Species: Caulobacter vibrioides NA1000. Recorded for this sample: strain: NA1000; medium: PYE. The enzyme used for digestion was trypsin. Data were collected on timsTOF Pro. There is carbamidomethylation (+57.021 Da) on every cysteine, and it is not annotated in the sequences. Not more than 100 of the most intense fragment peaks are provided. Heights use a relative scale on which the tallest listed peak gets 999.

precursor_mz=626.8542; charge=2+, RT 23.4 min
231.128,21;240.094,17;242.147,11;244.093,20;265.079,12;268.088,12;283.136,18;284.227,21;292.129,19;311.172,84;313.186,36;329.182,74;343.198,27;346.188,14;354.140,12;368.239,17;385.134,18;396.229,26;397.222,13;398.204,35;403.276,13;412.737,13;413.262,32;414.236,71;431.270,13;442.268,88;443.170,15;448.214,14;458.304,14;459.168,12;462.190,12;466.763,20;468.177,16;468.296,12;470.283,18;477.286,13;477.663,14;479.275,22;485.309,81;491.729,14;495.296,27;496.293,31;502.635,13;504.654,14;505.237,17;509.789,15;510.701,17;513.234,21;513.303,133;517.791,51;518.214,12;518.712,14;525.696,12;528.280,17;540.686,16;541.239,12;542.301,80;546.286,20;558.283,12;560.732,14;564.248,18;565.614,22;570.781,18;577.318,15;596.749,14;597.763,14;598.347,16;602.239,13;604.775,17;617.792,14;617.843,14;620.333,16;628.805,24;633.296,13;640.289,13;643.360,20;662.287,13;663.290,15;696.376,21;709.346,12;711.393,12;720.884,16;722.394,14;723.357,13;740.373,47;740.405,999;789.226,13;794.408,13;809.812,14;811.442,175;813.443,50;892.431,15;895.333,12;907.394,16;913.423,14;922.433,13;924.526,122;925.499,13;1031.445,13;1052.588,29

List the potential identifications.
VTQLAPTPVGNR (0.99)

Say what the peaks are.
311.172	b3-H2O
313.186	int(QLA)
329.182	b3
343.198	int(TQL)
346.188	y3
397.222	y8-H2O²⁺
414.236	int(TQLA)
442.268	b4
485.309	a5
495.296	b5-H2O
513.303	b5
517.791	y10-H2O²⁺
542.301	y5
577.318	y11²⁺
617.843	precursor-H2O²⁺
643.360	y6
711.393	b7
722.394	y7-H2O
740.405	y7
794.408	y8-NH3
811.442	y8
924.526	y9
1052.588	y10

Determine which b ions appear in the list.
b3, b4, b5 and b7.